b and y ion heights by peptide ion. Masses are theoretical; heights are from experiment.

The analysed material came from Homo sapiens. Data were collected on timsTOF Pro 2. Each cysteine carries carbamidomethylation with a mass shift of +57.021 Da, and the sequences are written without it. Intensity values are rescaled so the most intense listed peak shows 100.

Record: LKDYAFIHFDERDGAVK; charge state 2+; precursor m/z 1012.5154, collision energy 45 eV
242.186 61 b2
374.240 61 y4
489.267 80 y5
520.277 28 b4
591.314 72 b5
738.382 58 b6
774.410 39 y7
851.466 96 b7
889.437 52 y8
988.525 15 b8
1036.506 76 y9
1173.565 31 y10
1250.620 37 b10
1286.649 100 y11
1379.663 15 b11
1433.717 15 y12
1504.754 15 y13
1650.791 14 b13

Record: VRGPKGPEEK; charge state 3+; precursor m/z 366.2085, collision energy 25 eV
256.177 59 b2
276.155 25 y2
298.187 50 b6++
313.198 100 b3
346.714 45 b7++
405.198 25 y3
410.251 32 b4
411.235 14 b8++
502.251 51 y4
538.346 71 b5
559.272 55 y5
595.367 45 b6
687.367 7 y6
821.463 6 b8

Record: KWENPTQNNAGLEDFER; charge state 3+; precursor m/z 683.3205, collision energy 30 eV
304.162 14 y2
315.182 15 b2
328.164 9 b5++
378.687 51 b6++
404.695 34 y6++
444.224 54 b3
451.230 35 y3
499.738 21 b8++
525.746 36 y9++
556.760 49 b9++
558.267 47 b4
566.257 38 y4
582.768 30 y10++
592.278 33 b10++
620.789 19 b11++
655.320 69 b5
677.331 19 b12++
695.299 100 y5
697.321 9 y12++
745.847 47 y13++
756.367 34 b6
799.366 9 b14++
802.869 47 y14++
808.384 11 y6
865.405 85 y7
867.390 30 y15++
884.426 38 b7
936.442 51 y8
937.421 47 b16++
998.469 47 b8
1050.485 7 y9
1112.512 26 b9
1164.528 8 y10
1183.549 18 b10
1240.571 9 b11
1353.655 24 b12

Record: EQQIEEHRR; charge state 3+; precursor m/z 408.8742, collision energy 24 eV
363.686 32 y5++
420.228 100 y6++
468.279 15 y3
484.257 67 y7++
525.752 7 b8++
548.286 39 y8++
597.322 13 y4

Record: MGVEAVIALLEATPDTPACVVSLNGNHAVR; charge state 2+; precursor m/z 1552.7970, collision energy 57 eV
771.407 50 b8
884.491 100 b9
997.575 50 b10
1126.618 50 b11
1298.702 55 b13